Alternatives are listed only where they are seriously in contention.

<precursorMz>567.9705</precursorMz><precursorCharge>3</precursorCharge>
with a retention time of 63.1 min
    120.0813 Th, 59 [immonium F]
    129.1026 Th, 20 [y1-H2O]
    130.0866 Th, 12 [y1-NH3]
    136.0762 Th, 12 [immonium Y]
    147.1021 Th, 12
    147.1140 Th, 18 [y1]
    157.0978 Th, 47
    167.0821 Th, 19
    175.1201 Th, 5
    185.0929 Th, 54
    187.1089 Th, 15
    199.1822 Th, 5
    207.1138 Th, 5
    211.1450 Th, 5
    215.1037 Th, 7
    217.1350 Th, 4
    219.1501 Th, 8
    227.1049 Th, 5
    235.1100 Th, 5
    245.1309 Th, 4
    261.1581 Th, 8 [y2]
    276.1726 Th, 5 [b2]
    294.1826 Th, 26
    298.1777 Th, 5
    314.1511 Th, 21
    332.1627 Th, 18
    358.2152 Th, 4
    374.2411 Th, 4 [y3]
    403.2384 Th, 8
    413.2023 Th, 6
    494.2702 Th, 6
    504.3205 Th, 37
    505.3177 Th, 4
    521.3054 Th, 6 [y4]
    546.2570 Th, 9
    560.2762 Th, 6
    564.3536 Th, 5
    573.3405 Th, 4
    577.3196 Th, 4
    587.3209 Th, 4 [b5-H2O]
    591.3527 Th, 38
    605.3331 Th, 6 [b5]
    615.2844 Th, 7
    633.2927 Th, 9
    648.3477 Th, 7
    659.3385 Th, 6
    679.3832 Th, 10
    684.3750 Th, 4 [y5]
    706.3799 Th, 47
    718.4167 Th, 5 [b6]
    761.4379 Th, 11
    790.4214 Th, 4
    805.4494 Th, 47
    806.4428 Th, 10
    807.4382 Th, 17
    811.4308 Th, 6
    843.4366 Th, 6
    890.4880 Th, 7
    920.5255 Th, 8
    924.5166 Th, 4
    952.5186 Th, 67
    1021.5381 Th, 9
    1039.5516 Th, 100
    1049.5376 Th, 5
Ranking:
  KFLDTLANDYFLNK (99%)
Modifications: none
Error: +7.2 ppm
Bond coverage: 8 of 13
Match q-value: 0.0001
Species: Saccharomyces cerevisiae
Precursor neutral mass: 1700.890 Da
Residues whose order the peaks leave open: K1-F2, L3-T5, A7-D9

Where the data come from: Sample organism: Saccharomyces cerevisiae. Experimental condition: material: mitochondria; genotype: fmp40 deletion; method: Orbitrap Exploris 480, DDA positive mode. The proteins underwent trypsin digestion. Fragmentation by HCD.